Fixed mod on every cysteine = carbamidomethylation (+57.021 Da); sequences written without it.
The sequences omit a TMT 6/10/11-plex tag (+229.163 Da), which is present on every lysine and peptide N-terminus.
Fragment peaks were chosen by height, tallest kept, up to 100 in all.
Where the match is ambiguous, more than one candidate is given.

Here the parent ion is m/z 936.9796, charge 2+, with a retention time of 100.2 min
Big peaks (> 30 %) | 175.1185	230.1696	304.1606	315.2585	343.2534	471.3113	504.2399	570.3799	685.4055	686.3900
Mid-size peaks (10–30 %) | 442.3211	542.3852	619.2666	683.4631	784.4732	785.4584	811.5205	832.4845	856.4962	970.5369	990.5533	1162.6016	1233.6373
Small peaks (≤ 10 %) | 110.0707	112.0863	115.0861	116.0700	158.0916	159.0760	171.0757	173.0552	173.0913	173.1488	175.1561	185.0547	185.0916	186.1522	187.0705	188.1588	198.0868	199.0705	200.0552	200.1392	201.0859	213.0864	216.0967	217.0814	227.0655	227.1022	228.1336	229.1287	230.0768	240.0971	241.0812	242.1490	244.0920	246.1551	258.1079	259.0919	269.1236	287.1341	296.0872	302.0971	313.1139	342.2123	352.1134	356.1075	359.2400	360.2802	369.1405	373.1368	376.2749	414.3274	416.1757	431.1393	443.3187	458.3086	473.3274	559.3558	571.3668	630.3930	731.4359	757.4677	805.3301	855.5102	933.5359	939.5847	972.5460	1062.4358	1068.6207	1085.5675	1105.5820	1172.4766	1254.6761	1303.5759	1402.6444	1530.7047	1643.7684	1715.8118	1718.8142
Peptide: IQVLQQQ(+0.98)ADDAEER - 95%
Mods: deamidation on Q7 | Monoisotopic mass: 1871.9428 Da | Share of listed intensity explained: 50% | Bonds covered: 11 of 13 | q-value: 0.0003 | Measured neutral mass: 1871.945 Da | Residues the ladder does not order: A8-D9, A11-E12
Peaks accounted for:
  112.0863 imm R-NH3
  158.0916 y1-NH3
  175.1185 y1
  230.1696 cleaved tag
  287.1341 y2-NH3
  302.0971 int(ADD)
  304.1606 y2
  315.2585 a1
  343.2534 b1
  373.1368 int(ADDA)
  416.1757 y3-NH3
  431.1393 int(Q(+0.98)ADD)
  443.3187 a2
  471.3113 b2
  504.2399 y4
  542.3852 a3
  570.3799 b3
  619.2666 y5
  683.4631 b4
  805.3301 y7
  811.5205 b5
  939.5847 b6
  1062.4358 y9
  1068.6207 b7
  1172.4766 y10-H2O
  1254.6761 b9
  1303.5759 y11
  1402.6444 y12
  1530.7047 y13

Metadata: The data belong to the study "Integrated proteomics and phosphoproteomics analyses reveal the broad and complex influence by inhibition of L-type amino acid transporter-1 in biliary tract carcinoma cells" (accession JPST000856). organism=Homo sapiens. Protease for the digest: trypsin. Instrument for these spectra: Q Exactive.